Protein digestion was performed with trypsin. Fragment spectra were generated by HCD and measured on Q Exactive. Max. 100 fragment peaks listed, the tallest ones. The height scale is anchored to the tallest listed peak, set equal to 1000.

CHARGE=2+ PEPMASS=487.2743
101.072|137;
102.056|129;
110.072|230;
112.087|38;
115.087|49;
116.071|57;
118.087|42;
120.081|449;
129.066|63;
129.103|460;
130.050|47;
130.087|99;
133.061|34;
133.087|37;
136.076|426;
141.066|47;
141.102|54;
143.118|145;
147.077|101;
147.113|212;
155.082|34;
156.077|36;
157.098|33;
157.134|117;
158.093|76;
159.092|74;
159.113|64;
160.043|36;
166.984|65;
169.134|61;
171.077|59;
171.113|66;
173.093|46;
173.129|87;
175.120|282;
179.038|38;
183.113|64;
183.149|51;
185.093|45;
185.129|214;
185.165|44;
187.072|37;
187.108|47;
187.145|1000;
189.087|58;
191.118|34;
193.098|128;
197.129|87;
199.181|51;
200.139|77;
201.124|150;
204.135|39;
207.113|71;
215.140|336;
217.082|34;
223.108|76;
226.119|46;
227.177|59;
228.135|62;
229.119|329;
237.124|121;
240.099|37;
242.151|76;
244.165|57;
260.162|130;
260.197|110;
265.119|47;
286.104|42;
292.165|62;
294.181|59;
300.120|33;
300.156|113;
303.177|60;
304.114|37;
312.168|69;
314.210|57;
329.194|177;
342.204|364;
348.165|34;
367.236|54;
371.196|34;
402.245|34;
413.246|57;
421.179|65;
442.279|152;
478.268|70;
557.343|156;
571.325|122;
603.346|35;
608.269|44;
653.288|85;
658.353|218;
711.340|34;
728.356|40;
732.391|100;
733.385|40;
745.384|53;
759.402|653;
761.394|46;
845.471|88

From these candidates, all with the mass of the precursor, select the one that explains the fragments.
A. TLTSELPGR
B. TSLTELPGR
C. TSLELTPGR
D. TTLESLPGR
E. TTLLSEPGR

Chosen: A (TLTSELPGR). b and y ions matched in the spectrum: 7 for A, 5 for B, 3 for C, 4 for D and 3 for E.

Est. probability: 0.99
Labelled peaks: imm E 102.056 | imm R-NH3 112.087 | y1-NH3 158.093 | y1 175.120 | a2 187.145 | b2-H2O 197.129 | b2 215.140 | y3-NH3 312.168 | y3 329.194 | y7-H2O++ 371.196 | y4 442.279 | prec-H2O++ 478.268 | y5 571.325 | y6 658.353 | y7 759.402